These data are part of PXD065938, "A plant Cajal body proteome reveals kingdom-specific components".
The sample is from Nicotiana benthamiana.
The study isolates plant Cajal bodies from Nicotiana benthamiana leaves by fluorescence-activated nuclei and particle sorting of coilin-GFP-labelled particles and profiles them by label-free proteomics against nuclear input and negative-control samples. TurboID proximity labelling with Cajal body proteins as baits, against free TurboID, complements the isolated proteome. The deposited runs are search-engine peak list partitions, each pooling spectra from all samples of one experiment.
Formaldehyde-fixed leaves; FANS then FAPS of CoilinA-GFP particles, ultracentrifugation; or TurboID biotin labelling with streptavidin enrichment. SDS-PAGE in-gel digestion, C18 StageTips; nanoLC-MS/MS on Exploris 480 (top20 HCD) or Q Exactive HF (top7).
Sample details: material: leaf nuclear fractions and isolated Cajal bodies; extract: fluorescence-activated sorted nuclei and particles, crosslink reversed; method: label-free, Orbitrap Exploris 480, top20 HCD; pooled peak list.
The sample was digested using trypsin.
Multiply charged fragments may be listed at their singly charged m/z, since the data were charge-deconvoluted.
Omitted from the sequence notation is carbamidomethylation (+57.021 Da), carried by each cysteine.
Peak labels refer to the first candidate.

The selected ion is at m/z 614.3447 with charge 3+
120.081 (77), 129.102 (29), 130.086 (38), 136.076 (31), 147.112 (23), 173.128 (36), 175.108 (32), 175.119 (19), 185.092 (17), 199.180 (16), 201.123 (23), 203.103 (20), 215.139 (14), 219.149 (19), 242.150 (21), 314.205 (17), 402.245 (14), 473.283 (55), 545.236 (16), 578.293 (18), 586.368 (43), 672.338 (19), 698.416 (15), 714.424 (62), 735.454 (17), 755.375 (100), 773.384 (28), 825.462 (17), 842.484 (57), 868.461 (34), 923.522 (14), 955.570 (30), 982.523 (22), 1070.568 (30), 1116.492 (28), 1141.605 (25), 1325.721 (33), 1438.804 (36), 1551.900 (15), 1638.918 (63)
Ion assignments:
y1 +K	147.112
y5	578.293
y9	1070.568
y10 +A	1141.605
y12 +AL	1325.721
y13 +L	1438.804
y14 +I	1551.900
y15 +S	1638.918
b2 +TT	203.103
y1-H2O	129.102
y1-NH3	130.086
b2-H2O	185.092
a2	175.108
int SIL	314.205
immonium Y	136.076
Top hit: TTSILALAHELLGPNYK 0.99
Molecular formula: C84H137N21O25; Calculated monoisotopic mass: 1840.0094 Da; Precursor error: +1.5 ppm; Explained intensity: 35%; Bond coverage: 8 of 16; Neutral mass: 1840.012 Da